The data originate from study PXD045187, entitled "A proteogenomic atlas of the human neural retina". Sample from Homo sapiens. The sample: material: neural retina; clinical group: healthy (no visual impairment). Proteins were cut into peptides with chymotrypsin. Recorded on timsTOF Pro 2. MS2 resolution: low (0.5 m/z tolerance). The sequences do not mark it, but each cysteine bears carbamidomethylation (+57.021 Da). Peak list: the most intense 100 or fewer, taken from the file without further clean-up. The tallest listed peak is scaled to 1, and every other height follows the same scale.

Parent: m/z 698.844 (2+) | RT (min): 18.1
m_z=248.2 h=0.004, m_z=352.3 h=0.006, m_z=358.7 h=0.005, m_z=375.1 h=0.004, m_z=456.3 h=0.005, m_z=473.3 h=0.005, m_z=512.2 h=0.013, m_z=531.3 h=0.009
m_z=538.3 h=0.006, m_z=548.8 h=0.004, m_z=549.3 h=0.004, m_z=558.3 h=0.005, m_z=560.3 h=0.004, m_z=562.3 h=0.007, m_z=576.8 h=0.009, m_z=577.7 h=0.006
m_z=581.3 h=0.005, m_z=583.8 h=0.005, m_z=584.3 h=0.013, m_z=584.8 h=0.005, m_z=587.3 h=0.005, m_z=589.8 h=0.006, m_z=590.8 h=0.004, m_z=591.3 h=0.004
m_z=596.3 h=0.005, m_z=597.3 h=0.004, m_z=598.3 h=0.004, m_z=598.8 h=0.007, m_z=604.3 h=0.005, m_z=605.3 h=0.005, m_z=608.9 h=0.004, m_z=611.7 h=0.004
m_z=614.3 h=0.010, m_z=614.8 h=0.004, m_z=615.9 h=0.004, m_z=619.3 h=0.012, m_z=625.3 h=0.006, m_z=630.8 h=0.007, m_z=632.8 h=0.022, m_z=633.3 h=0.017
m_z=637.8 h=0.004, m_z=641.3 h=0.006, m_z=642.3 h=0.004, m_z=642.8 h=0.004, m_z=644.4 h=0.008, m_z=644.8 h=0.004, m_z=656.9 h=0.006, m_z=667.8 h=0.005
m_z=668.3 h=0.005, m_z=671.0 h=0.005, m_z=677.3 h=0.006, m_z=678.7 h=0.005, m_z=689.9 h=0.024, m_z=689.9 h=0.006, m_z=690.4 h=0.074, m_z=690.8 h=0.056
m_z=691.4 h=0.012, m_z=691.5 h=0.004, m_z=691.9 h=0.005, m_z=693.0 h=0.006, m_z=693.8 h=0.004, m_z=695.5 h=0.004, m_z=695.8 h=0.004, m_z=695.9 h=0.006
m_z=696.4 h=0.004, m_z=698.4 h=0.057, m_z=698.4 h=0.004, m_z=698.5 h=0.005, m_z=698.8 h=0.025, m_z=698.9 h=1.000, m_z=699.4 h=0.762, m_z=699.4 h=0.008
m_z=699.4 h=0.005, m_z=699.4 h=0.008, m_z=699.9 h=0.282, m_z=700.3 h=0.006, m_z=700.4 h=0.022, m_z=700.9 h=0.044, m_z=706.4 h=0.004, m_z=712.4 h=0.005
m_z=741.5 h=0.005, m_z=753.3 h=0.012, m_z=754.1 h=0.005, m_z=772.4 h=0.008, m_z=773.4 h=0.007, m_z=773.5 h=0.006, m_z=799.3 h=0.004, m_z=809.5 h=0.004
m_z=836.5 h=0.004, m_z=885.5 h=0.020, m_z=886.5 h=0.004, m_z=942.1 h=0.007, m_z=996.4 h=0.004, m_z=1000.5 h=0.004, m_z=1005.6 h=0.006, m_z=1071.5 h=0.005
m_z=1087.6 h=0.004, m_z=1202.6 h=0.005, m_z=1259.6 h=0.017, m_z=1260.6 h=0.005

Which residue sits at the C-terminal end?
N = asparagine.

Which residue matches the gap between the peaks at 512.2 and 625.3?
The match is leucine or isoleucine (L/I): gap 113.1, residue mass 113.1.

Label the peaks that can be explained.
  531.3 y4
  644.4 y5 +L
  772.4 y6 +Q
  885.5 y7 +L
  1000.5 y8 +D
  1087.6 y9 +S
  1202.6 y10 +D
  1259.6 y11 +G
  512.2 b5
  625.3 b6 +L
  753.3 b7 +Q
  632.8 b11 2+
  689.9 precursor-H2O 2+
  886.5 y7 M+1
  1260.6 y11 M+1

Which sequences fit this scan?
  HGDSDLQLERIN (confidence 99%)